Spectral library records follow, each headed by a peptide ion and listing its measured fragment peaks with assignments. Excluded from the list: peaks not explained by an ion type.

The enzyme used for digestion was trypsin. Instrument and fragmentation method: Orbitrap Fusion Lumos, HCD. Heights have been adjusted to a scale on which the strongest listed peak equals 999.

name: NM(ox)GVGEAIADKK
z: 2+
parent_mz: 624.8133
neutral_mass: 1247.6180
m_z: [129.101,147.112,198.086,244.128,245.058,255.107,258.108,262.084,275.206,302.080,304.130,315.165,319.105,390.178,390.232,418.173,461.270,535.792,536.293,567.792,574.356,592.814,645.390,774.432,813.444,831.452,930.520,987.540]
RelativeIntensity: [183,100,149,83,88,70,56,595,342,61,49,45,288,216,89,125,177,56,58,64,46,107,188,81,74,999,150,727]
ion: ["y(1)-H2O","y(1)","b(2)-CH4SO","int. DK","b(2)-NH3","b(3)-CH4SO","int. GEA","b(2)","y(2)","b(3)-NH3","int. M(ox)GV","int. ADK","b(3)","a(4)","y(3)","b(4)","y(4)","y(11)-CH4SO^2","y(11)-CH4SO^2 isotope","y(11)^2","y(5)","precursor-CH4SO^2","y(6)","y(7)","y(8)-H2O","y(8)","y(9)","y(10)"]
ID confidence: 0.99